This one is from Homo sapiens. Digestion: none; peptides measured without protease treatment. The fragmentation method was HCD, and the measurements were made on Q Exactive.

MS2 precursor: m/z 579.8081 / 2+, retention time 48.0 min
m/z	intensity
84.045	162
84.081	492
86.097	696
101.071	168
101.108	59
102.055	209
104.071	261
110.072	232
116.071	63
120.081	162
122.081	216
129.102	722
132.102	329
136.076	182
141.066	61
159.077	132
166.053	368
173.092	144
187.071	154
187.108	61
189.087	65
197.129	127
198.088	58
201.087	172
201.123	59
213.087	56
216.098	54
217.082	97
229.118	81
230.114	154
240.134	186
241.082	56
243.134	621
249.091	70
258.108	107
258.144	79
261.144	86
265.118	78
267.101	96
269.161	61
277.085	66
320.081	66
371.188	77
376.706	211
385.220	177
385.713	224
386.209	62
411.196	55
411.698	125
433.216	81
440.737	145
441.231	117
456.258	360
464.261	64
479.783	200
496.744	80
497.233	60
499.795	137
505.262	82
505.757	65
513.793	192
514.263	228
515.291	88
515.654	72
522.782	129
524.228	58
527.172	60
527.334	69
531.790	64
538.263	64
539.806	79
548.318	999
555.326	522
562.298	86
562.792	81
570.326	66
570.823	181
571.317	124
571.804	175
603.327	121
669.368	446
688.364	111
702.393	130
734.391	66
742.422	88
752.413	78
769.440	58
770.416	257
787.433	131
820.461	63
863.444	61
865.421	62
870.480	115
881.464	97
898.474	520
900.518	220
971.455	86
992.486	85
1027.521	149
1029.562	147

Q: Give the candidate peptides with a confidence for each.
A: REAVVNTQEL (prob. 99%)

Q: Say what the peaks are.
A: 132.102 (y1), 261.144 (y2), 456.258 (b4), 555.326 (b5), 669.368 (b6), 770.416 (b7), 385.713 (b7^2), 898.474 (b8), 1027.521 (b9), 514.263 (b9^2), 243.134 (y2-18), 269.161 (b5-18^2), 752.413 (b7-18), 376.706 (b7-18^2), 440.737 (b8-18^2), 441.231 (b8-17^2), 505.262 (b9-18^2), 527.334 (a5), 742.422 (a7), 870.480 (a8), 84.045 (imm(E-18)), 86.097 (imm(L/I)), 101.071 (imm(Q)), 102.055 (imm(E))

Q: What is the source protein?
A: Pre-mRNA-processing-splicing factor 8 (PRPF8, Q6P2Q9), residues 1275 to 1284.

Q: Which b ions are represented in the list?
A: b4, b5, b6, b7, b8 and b9.